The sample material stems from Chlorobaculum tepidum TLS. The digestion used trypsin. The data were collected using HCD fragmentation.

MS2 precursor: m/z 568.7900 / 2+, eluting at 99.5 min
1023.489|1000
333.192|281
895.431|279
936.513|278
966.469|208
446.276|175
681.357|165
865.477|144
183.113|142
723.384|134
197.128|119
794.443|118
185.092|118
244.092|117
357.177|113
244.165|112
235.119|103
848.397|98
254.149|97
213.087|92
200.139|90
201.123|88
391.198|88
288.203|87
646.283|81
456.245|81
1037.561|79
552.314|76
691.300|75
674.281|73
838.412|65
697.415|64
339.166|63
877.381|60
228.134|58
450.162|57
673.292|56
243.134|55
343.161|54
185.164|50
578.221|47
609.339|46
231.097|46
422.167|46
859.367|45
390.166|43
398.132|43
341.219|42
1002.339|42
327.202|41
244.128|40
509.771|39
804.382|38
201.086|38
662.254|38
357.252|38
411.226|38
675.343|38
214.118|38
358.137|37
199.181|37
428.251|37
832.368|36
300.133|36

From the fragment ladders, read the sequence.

The neutral mass calculated from the precursor m/z 568.7900 and charge 2+ is 1135.565 Da.

Here is the y series, read from the C-terminus and starting from water plus a proton (19.018):
y2 333.192: +314.174 = a gap that fits K + W (order open)
y3 446.276: +113.084 = L/I
y4 609.339: +163.063 = Y
y5 723.384: +114.045 = N
y6 838.412: +115.028 = D
y7 895.431: +57.019 = G
y8 966.469: +71.038 = A
y9 1023.489: +57.020 = G
Going from the last y ion to the whole peptide (MH+): 113.08 = L/I

Beginning at a proton (1.007), read the b ions from the N-terminus:
b(n) 691.300: +690.293 = unidentified residues
b(n) 804.382: +113.082 = L/I
Gap from the last b ion to MH+ - H2O: 314.18 = a gap that fits K + W (order open)

Reading, N- to C-terminus: LGAGDNYL[gap 314.174] (unresolved stretches are given as masses). Read L as L or I.

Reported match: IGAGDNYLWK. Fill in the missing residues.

- WK: calculated 314.174, observed 314.174
Its calculated mass is 1135.566 Da, and the precursor gives 1135.565.

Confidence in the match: very strong
Marked peaks:
AGD internal: 244.09
y2: 333.19
AGDN internal: 358.14
NYL internal: 391.20
y3: 446.28
GDNY internal: 450.16
y4: 609.34
b7-H2O: 673.29
b7-NH3: 674.28
b7: 691.30
y5: 723.38
b8: 804.38
y6: 838.41
y7: 895.43
y8: 966.47
y9: 1023.49